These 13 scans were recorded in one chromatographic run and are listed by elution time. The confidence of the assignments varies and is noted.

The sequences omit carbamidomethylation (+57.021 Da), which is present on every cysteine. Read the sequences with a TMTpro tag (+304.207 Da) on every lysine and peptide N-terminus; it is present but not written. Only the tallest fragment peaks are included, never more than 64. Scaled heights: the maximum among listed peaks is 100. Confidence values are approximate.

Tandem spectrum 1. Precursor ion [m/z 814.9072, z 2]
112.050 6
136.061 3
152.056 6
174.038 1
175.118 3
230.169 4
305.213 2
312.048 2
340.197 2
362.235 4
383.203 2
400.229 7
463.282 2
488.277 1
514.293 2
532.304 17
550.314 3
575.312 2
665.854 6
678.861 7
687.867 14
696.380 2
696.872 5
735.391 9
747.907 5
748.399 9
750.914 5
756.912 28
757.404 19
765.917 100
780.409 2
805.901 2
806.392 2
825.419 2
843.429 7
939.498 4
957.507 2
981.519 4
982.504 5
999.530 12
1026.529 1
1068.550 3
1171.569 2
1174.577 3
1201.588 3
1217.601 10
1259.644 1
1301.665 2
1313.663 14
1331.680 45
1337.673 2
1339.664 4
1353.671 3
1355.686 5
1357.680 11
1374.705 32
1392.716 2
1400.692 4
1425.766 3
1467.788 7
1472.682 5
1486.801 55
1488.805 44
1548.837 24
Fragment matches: prec-H3PO4^2+ = 765.917 | b_3-H3PO4 = 532.304 | y_9 = 999.530 | y_3 = 400.229 | b_11-H3PO4^2+ = 678.861 | y_9-NH3 = 982.504 | b_1 = 362.235 | y_9-H2O = 981.519 | y_1 = 175.118 | y_10-H3PO4 = 1068.550 | b_2 = 463.282 | prec-H2O^2+ = 805.901 | prec-NH3^2+ = 806.392 | whole tag = 305.213 | y_3-NH3 = 383.203
Top hit: GTS[+79.9663]PSSATRPQR
Posterior probability: 0.85
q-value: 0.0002; From protein: Nuclear pore complex protein Nup93 (Nup93, Q8BJ71); Species: Mus musculus

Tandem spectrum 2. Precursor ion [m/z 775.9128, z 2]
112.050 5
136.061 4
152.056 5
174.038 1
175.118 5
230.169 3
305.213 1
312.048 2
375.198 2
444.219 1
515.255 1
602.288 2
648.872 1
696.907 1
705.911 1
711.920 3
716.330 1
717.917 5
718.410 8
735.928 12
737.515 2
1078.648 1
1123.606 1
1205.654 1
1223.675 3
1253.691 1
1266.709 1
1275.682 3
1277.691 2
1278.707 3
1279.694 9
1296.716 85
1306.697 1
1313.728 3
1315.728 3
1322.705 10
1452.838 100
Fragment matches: y_1 = 175.118 | b_7-H3PO4 = 1278.707 | y_3 = 375.198 | y_6-H3PO4 = 602.288 | b_1 = 737.515 | b_5-H3PO4 = 1078.648 | whole tag = 305.213 | y_5-H3PO4 = 515.255 | y_4-H3PO4 = 444.219 | y_7-H3PO4 = 716.330
Top hit: KNSAS[+79.9663]AER
Posterior probability: 0.90
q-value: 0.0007; From protein: RNA-binding protein 15 (Rbm15, Q0VBL3); Species: Mus musculus

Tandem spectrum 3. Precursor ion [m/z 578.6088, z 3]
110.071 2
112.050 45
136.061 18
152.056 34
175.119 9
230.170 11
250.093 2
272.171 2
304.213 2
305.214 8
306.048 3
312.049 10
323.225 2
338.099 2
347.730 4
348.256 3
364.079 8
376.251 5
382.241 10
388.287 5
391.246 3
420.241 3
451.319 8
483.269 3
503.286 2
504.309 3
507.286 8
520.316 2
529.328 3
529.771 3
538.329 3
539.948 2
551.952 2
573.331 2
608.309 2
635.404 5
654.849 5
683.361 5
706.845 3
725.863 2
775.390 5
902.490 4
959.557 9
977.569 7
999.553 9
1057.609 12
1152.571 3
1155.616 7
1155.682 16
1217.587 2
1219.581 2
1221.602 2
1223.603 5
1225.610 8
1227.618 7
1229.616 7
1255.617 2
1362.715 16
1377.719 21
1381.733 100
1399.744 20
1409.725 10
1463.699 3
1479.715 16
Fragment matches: y_4-H3PO4^2+ = 382.241 | y_1 = 175.119 | whole tag = 305.214 | b_1 = 376.251 | b_5-H3PO4 = 775.390 | y_3^2+ = 347.730 | y_6-H3PO4^2+ = 483.269 | a_1 = 348.256 | b_2 = 504.309 | b_3-H3PO4 = 573.331 | y_2^2+ = 304.213
Top hit: AQS[+79.9663]SDS[+79.9663]SKR
Posterior probability: 0.75

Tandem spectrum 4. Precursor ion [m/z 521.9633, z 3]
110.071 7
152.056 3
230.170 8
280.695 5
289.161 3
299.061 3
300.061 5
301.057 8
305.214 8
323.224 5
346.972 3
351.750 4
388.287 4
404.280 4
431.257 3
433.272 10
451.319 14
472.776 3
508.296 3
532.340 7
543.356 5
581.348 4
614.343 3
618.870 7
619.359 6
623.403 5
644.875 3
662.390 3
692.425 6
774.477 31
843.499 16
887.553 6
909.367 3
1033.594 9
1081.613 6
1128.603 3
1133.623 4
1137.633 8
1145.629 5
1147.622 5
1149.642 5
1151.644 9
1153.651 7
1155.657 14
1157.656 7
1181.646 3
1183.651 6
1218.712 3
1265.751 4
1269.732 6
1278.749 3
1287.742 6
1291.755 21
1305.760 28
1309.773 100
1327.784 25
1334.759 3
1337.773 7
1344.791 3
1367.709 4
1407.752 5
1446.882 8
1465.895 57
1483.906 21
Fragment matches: b_4 = 774.477 | b_5-H3PO4 = 843.499 | y_1 = 451.319 | whole tag = 305.214 | y_4-H3PO4 = 692.425 | y_3 = 623.403 | b_2-NH3 = 543.356 | b_2^2+ = 280.695 | b_1 = 404.280 | b_6-H3PO4^2+ = 472.776 | b_7-H3PO4^2+ = 508.296
Top hit: VRVDS[+79.9663]TAK
Posterior probability: 0.90
Other candidates: VRVDST[+79.9663]AK (0.05)
Same sequence; the site is what is uncertain.
From protein: T-complex protein 1 subunit beta (Cct2, P80314); Species: Mus musculus

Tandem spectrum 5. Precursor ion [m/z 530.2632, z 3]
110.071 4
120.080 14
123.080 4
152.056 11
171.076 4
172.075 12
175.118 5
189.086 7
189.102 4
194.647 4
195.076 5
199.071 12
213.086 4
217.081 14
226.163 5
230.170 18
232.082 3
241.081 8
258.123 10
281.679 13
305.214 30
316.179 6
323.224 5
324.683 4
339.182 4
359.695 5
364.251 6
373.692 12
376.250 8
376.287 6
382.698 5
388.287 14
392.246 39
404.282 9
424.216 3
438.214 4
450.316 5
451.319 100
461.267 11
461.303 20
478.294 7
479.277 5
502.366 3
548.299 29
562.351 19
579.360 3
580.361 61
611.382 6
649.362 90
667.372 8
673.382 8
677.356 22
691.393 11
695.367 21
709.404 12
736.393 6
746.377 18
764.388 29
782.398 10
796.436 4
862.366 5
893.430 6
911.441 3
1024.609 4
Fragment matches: y_1 = 451.319 | y_2 = 580.361 | b_1 = 392.246 | whole tag = 305.214 | b_3-H3PO4 = 548.299 | b_4-H3PO4 = 695.367 | y_2-H2O = 562.351 | SE internal = 217.081 | imm. F = 120.080 | y_2-H2O^2+ = 281.679 | y_3 = 709.404 | SE-H2O internal = 199.071 | y_3-H2O = 691.393 | b_2-H2O = 461.267 | b_5-H3PO4 = 782.398 | SE-CO internal = 189.086 | a_1 = 364.251 | y_1^2+ = 226.163 | b_2 = 479.277 | b_5-H2O = 862.366 | y_4 = 796.436 | b_6-H3PO4 = 911.441
Top hit: SSS[+79.9663]FSEEK
Posterior probability: 0.95
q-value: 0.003; From protein: Apoptotic chromatin condensation inducer in the nucleus (Acin1, Q9JIX8); Species: Mus musculus

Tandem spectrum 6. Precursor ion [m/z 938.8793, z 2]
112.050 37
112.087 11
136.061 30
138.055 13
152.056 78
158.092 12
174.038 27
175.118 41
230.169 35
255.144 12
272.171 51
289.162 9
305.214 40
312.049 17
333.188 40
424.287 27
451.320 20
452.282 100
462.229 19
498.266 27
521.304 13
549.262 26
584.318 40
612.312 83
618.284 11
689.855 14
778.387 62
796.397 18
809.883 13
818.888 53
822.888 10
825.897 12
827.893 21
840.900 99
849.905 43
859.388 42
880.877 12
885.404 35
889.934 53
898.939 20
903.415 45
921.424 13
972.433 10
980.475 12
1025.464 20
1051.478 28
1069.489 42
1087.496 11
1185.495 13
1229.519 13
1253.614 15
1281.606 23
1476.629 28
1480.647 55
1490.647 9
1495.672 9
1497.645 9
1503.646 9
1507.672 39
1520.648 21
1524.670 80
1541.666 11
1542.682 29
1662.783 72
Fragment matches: b_1 = 452.282 | b_2 = 612.312 | b_4-H3PO4 = 778.387 | y_9-H3PO4 = 903.415 | y_1 = 175.118 | a_2 = 584.318 | y_3 = 333.188 | whole tag = 305.214 | a_1 = 424.287 | y_5 = 549.262 | y_4 = 462.229 | y_1-NH3 = 158.092 | y_6-H3PO4 = 618.284 | imm. R-NH3 = 112.087
Top hit: FCPS[+79.9663]PSTS[+79.9663]SEGTR
Posterior probability: 0.60
Other candidates: FCPSPST[+79.9663]S[+79.9663]SEGTR (0.15); FCPS[+79.9663]PS[+79.9663]TSSEGTR (0.10); FCPSPS[+79.9663]TS[+79.9663]SEGTR (0.05)
Same sequence; the site is what is uncertain.
From protein: Deoxycytidine kinase (Dck, P43346); Species: Mus musculus

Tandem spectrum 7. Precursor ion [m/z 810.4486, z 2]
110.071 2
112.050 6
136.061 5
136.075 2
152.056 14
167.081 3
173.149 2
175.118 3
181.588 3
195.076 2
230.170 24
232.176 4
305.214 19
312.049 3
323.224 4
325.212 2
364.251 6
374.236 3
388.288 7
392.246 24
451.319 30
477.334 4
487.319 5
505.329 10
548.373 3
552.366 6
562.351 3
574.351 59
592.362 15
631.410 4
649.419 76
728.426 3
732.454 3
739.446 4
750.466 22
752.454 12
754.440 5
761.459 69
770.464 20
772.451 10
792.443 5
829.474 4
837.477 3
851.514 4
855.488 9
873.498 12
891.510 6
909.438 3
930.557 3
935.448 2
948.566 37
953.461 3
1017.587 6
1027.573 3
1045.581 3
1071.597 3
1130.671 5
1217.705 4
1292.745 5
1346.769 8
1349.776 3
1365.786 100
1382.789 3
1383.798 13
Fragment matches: y_3 = 649.419 | prec-H3PO4^2+ = 761.459 | b_3-H3PO4 = 574.351 | y_6 = 948.566 | y_1 = 451.319 | b_1 = 392.246 | y_4 = 750.466 | whole tag = 305.214 | b_6-H3PO4 = 873.498 | b_5-H3PO4 = 772.451 | b_2 = 505.329 | y_2 = 552.366 | a_1 = 364.251 | y_7-H3PO4 = 1017.587 | y_8-H3PO4 = 1130.671 | b_2-H2O = 487.319 | y_5 = 851.514 | a_2 = 477.334 | y_3-H2O = 631.410 | b_8-H3PO4 = 1071.597 | y_6-H2O = 930.557 | b_6-H2O = 953.461 | y_4-H2O = 732.454
Top hit: SLS[+79.9663]PTTPTK
Posterior probability: 0.99
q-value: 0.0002; From protein: Structure-specific endonuclease subunit SLX4 (Slx4, Q6P1D7); Species: Mus musculus

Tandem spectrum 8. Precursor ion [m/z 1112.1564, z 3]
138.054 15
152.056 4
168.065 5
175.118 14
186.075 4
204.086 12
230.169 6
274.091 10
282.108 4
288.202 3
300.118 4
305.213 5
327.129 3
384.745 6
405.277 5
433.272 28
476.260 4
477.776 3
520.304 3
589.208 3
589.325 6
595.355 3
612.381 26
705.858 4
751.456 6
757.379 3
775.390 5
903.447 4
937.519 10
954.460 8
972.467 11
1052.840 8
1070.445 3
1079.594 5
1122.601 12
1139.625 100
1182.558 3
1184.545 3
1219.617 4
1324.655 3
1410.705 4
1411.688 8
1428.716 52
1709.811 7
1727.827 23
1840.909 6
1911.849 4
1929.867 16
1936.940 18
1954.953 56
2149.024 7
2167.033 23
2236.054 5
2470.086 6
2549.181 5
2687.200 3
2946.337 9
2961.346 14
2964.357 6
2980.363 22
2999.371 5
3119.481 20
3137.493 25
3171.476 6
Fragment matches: y_10 = 1139.625 | y_19 = 1954.953 | y_13 = 1428.716 | b_1 = 433.272 | y_5 = 612.381 | y_16 = 1727.827 | y_21 = 2167.033 | y_19-H2O = 1936.940 | y_1 = 175.118 | y_10-NH3 = 1122.601 | y_8-NH3 = 937.519 | y_13-NH3 = 1411.688 | y_16-H2O = 1709.811 | y_21-H2O = 2149.024 | y_6^2+ = 384.745 | y_17 = 1840.909 | y_6-NH3 = 751.456 | b_3-H3PO4 = 589.325 | b_5-H3PO4 = 775.390 | a_1 = 405.277 | whole tag = 305.213 | y_22-H3PO4 = 2236.054 | b_6-H3PO4 = 903.447 | PSD internal = 300.118 | y_13-H2O = 1410.705 | y_13-H2O^2+ = 705.858 | PSD-H2O internal = 282.108 | b_2 = 520.304 | PSDSSD internal = 589.208 | b_7-H3PO4 = 1070.445 | y_8^2+ = 477.776 | y_12-NH3 = 1324.655 | y_23-H3PO4^2+ = 1182.558 | PDGG internal = 327.129 | y_2 = 288.202 | y_5-NH3 = 595.355
Top hit: QSS[+79.9663]GEQS[+79.9663]PDGGLPSDSSDGQGERPLNLR
Posterior probability: 0.95
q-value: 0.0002; From protein: NGFI-A-binding protein 1 (Nab1, Q61122); Species: Mus musculus

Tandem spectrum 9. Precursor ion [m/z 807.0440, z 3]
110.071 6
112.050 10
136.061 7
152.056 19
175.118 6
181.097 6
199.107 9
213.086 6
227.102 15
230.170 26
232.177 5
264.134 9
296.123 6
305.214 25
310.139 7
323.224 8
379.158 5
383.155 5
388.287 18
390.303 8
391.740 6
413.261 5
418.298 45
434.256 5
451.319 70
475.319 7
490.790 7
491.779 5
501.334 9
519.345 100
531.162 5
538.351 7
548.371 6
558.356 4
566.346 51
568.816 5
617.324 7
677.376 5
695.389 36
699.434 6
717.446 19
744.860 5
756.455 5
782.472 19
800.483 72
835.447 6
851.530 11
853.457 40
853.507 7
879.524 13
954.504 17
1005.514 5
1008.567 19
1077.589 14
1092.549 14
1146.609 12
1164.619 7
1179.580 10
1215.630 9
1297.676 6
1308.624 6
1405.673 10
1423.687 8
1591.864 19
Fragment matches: b_2 = 519.345 | b_5-H3PO4 = 800.483 | y_1 = 451.319 | y_2 = 566.346 | b_1 = 418.298 | y_5 = 853.457 | y_3 = 695.389 | whole tag = 305.214 | b_4 = 717.446 | y_6 = 954.504 | PE internal = 227.102 | b_2-H2O = 501.334 | TP internal = 199.107 | y_11-H3PO4 = 1423.687 | a_1 = 390.303 | b_4-H2O = 699.434 | TP-H2O internal = 181.097 | y_5-H2O = 835.447 | y_3-H2O = 677.376
Top hit: LTPTT[+79.9663]PES[+79.9663]SSTGTEDK
Posterior probability: 0.45
Other candidates: LTPTT[+79.9663]PESS[+79.9663]STGTEDK (0.30); LTPTT[+79.9663]PESSS[+79.9663]TGTEDK (0.20)
Same sequence; the site is what is uncertain.
From protein: Sequestosome-1 (Sqstm1, Q64337); Species: Mus musculus

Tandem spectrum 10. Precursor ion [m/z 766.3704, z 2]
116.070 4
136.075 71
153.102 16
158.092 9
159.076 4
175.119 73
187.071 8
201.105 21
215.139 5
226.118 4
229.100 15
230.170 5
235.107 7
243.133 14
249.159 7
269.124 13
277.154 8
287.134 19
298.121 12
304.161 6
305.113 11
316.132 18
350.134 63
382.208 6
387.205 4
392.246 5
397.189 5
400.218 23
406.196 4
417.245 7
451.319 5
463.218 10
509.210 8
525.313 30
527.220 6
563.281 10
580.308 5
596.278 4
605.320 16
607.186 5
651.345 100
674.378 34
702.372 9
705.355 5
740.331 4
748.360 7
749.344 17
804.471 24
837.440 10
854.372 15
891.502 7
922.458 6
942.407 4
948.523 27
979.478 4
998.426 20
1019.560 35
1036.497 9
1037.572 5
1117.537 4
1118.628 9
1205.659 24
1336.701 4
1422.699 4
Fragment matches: y_1 = 175.119 | y_3-NH3 = 400.218 | y_2-NH3 = 287.134 | y_1-NH3 = 158.092 | y_6 = 702.372 | y_3 = 417.245 | y_2 = 304.161 | b_1 = 392.246
Top hit: SS[+79.9663]PSSSPTLER
Posterior probability: 0.60
Other candidates: SSPS[+79.9663]SSPTLER (0.15); SSPSS[+79.9663]SPTLER (0.15)
Same sequence; the site is what is uncertain.
From protein: Protocadherin 18 (Pcdh18, Q8VHR0); Species: Mus musculus

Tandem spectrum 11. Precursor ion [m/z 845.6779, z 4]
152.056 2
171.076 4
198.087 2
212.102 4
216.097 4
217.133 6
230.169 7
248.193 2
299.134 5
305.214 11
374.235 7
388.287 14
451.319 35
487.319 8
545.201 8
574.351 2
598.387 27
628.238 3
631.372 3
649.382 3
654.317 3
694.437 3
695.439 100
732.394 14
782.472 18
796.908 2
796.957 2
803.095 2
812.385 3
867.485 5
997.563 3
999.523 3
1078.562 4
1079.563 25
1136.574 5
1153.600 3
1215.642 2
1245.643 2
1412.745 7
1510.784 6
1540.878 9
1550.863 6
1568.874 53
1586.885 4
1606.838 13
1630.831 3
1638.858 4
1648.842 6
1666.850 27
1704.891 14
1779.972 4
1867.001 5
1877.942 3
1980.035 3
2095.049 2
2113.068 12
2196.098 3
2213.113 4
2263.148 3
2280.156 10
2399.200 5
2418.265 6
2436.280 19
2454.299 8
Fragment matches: y_3 = 695.439 | b_10-H3PO4 = 1568.874 | y_1 = 451.319 | b_10 = 1666.850 | y_2 = 598.387 | y_4 = 782.472 | b_15-H3PO4 = 2113.068 | whole tag = 305.214 | b_2-H3PO4 = 487.319 | PNSMD internal = 545.201 | b_10-H2O = 1648.842 | b_13-H3PO4 = 1867.001 | PNS internal = 299.134 | b_18-H3PO4 = 2399.200 | b_9-H3PO4 = 1136.574 | NT internal = 216.097 | b_12-H3PO4 = 1779.972 | a_10 = 1638.858 | PN internal = 212.102 | SEK internal = 649.382 | b_5-H2O = 812.385 | b_3-H2O = 654.317 | b_14-H3PO4^2+ = 999.523 | b_12 = 1877.942 | b_4-H3PO4 = 631.372 | y_6 = 997.563 | NT-H2O internal = 198.087 | b_3-H3PO4 = 574.351
Top hit: S[+79.9663]ISGTSTSEKPNSMDTANTSPFK
Posterior probability: 0.95
From protein: RAS protein activator like 2 (Rasal2, E9PW37); Species: Mus musculus

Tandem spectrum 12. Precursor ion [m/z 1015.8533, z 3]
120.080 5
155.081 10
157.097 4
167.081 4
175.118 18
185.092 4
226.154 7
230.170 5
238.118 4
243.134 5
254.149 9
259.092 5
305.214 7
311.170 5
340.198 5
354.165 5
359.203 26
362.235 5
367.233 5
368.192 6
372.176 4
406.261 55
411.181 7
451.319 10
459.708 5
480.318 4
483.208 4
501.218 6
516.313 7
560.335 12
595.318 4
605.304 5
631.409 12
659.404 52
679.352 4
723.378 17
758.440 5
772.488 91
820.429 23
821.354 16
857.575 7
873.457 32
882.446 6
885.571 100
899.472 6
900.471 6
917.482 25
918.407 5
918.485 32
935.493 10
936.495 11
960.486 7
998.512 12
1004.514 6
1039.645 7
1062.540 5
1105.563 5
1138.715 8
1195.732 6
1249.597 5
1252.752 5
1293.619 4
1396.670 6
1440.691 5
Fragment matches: b_6 = 885.571 | b_5 = 772.488 | b_1 = 406.261 | b_4 = 659.404 | y_3 = 359.203 | y_9-H3PO4 = 917.482 | y_8-H3PO4 = 820.429 | y_1 = 175.118 | y_7-H3PO4 = 723.378 | y_7 = 821.354 | a_4 = 631.409 | b_3 = 560.335 | PG internal = 155.081 | PGV internal = 254.149 | b_9 = 1138.715 | b_8 = 1039.645 | whole tag = 305.214 | y_7^2+ = 411.181 | a_6 = 857.575 | y_10-H3PO4 = 1004.514 | PGVGG internal = 368.192 | b_10 = 1195.732 | b_11 = 1252.752 | PGVL internal = 367.233 | PGVG internal = 311.170 | y_8^2+ = 459.708 | y_11-H3PO4 = 1105.563 | y_8 = 918.407 | imm. F = 120.080 | y_14-H3PO4 = 1440.691 | PGVLL internal = 480.318 | GV internal = 157.097 | y_13-H3PO4 = 1293.619 | PS internal = 185.092 | PS-H2O internal = 167.081
Top hit: TPGVLLPGVGGPSAFGMTSPPPPTS[+79.9663]PSR
Posterior probability: 0.90
Other candidates: TPGVLLPGVGGPSAFGMTSPPPPT[+79.9663]SPSR (0.05)
Same sequence; the site is what is uncertain.
From protein: E1A-binding protein p400 (Ep400, Q8CHI8); Species: Mus musculus

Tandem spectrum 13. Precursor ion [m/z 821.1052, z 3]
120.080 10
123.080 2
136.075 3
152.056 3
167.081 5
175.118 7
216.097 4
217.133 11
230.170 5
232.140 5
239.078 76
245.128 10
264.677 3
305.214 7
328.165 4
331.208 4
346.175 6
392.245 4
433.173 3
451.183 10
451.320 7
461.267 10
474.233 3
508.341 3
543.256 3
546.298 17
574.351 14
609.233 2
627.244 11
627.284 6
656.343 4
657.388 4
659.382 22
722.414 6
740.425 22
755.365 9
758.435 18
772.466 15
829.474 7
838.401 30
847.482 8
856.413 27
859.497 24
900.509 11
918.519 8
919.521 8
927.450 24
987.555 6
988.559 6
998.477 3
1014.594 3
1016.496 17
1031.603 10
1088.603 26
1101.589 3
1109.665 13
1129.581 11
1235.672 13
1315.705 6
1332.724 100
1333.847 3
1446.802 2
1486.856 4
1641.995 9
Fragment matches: y_12 = 1332.724 | b_5-H2O = 856.413 | y_10 = 1088.603 | b_6-H2O = 927.450 | y_8 = 859.497 | y_6 = 659.382 | b_7 = 1016.496 | y_5 = 546.298 | y_7 = 772.466 | b_3-H3PO4 = 574.351 | y_11 = 1235.672 | PF-CO internal = 217.133 | b_8 = 1129.581 | b_2-H3PO4 = 461.267 | PF internal = 245.128 | imm. F = 120.080 | b_8-H3PO4 = 1031.603 | b_4-H2O = 755.365 | b_7-H3PO4 iso1 = 919.521 | b_7-H3PO4 = 918.519 | b_6-H3PO4 = 847.482 | whole tag = 305.214 | y_1 = 175.118 | PFT internal = 346.175 | y_12-NH3 = 1315.705 | y_9 iso1 = 988.559 | y_9 = 987.555 | y_2 = 232.140 | y_3 = 331.208 | PFT-H2O internal = 328.165 | QS internal = 216.097 | b_1 = 392.245 | b_7-H2O = 998.477 | a_8 = 1101.589 | PFTQ internal = 474.233
Top hit: SS[+79.9663]LTTAALPFTQSILSQVGR
Posterior probability: 0.95
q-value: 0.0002; From protein: TBC1 domain family member 25 (Tbc1d25, A1A5B6); Species: Mus musculus

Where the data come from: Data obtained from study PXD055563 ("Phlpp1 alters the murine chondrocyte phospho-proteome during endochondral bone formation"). The sample derives from Mus musculus. The sample: material: chondrocytes; extract: phosphopeptide enriched (Fe-NTA); fraction: 01. The protein sample was treated with trypsin for digestion. MS used: Orbitrap Fusion Lumos.